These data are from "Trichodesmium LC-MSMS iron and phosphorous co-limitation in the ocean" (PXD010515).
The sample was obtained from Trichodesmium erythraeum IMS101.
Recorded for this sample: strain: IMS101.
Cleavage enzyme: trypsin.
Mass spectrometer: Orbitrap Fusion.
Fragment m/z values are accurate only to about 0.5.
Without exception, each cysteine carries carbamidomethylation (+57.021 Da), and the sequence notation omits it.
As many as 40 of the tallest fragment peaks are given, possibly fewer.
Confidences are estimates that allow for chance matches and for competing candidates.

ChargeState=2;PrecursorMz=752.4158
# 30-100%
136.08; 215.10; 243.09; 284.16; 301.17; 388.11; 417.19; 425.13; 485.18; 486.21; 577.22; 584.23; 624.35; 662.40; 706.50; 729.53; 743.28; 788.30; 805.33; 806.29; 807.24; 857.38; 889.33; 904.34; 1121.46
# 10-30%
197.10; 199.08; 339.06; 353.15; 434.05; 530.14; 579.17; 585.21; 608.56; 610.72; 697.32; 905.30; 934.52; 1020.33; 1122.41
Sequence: IGLVTYCLPVSPGK 99%
Mass error: +0.2 ppm; Share of listed intensity explained: 35%; Protein: Pheophorbide a oxygenase (Tery_3793, Q10Y35); Protein positions: 237-250; Taxon: Trichodesmium erythraeum; Neutral mass: 1502.817 Da
Matched peaks: y3 +PGK = 301.17, y4 +S = 388.11, y6 +PV = 584.23, y7 +L = 697.32, y8 +C = 857.38, y9 +Y = 1020.33, y10 +T = 1121.46, y11^2+ +V = 610.72, b3 +IGL = 284.16, parent-H2O^2+ = 743.28, immonium Y = 136.08, y6 iso1 = 585.21, y10 iso1 = 1122.41